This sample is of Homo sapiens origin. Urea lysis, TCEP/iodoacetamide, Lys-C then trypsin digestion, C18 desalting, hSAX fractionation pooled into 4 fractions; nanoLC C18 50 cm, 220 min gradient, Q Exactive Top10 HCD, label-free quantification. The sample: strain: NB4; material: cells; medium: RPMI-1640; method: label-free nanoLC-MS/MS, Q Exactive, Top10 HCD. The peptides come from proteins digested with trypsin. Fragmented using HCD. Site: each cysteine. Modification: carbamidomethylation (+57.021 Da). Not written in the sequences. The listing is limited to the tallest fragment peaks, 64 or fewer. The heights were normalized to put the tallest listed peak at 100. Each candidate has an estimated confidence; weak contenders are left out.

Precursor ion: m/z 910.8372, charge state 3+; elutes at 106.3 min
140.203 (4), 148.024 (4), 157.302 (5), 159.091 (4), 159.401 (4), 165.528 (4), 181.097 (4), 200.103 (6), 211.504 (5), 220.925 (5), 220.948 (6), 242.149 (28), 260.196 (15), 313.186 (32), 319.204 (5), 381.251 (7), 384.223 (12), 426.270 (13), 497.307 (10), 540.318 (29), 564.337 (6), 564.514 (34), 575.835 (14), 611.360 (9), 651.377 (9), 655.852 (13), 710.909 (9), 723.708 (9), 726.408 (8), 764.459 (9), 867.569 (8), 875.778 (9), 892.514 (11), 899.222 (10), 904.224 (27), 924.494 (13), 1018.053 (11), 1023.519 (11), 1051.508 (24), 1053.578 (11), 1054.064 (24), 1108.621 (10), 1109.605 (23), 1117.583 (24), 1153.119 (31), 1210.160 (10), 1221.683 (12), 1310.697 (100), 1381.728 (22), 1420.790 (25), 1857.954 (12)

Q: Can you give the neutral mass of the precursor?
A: 2729.490 Da, found by subtracting 1.00728 from the m/z and multiplying the difference by 3.

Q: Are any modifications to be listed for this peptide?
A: No, none to report.

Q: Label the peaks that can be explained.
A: {"y2 +LK": 260.196, "y5 +LYD": 651.377, "y6 +L": 764.459, "y7 +Q": 892.514, "y11": 1310.697, "y11^2": 655.852, "y12 +A": 1381.728, "y18^2": 1018.053, "y19^2 +A": 1053.578, "y20^2 +Q": 1117.583, "y21^2 +A": 1153.119, "b3 +GAL": 242.149, "b4 +A": 313.186, "b5 +L": 426.270, "b6 +A": 497.307, "b11^2": 540.318, "b12^2 +A": 575.835, "b13 +A": 1221.683, "b13^2": 611.360, "b15 +QA": 1420.790, "b15^2": 710.909, "y9-H2O": 1108.621, "y9-NH3": 1109.605, "int. AQ": 200.103, "int. ALAQ": 384.223}

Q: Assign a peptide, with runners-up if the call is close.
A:
1) GALALAQAVQRAAQAPSSFQLLYDLK - firm, 99%

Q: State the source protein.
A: C-1-tetrahydrofolate synthase, cytoplasmic (MTHFD1, P11586), residues 794 to 819.